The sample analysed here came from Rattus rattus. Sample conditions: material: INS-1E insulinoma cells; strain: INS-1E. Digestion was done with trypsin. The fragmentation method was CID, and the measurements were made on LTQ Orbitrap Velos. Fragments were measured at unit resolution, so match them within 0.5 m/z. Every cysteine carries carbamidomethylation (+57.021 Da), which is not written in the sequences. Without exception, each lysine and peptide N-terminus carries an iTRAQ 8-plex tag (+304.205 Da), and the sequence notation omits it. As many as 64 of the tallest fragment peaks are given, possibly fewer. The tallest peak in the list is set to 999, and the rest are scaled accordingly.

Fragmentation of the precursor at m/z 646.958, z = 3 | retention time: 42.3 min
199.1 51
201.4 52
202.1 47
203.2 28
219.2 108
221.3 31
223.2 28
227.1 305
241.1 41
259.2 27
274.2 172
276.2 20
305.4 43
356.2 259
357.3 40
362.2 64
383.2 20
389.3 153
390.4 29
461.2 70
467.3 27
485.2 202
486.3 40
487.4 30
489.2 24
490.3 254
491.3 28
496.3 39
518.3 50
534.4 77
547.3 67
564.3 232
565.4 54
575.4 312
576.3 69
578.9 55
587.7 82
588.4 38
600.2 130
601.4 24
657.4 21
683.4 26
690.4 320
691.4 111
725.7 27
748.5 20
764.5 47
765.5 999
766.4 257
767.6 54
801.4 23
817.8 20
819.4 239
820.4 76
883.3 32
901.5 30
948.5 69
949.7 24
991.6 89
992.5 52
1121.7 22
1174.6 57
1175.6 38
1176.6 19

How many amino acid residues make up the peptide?
The peptide has 14 residues.

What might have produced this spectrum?
* GQGW[Dioxidation]PEEEDGEDVR: high

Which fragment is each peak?
274.2 (y2), 389.3 (y3), 518.3 (y4), 575.4 (y5), 690.4 (y6), 819.4 (y7), 948.5 (y8), 1174.6 (y10), 587.7 (y10^2+), 362.2 (b1), 490.3 (b2), 765.5 (b4), 991.6 (b6), 801.4 (y7-H2O), 748.5 (b4-NH3), 390.4 (y3 M+1), 491.3 (b2 M+1), 576.3 (y5 M+1), 691.4 (y6 M+1), 766.4 (b4 M+1), 820.4 (y7 M+1), 992.5 (b6 M+1), 1175.6 (y10 M+1)

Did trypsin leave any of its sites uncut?
It has none.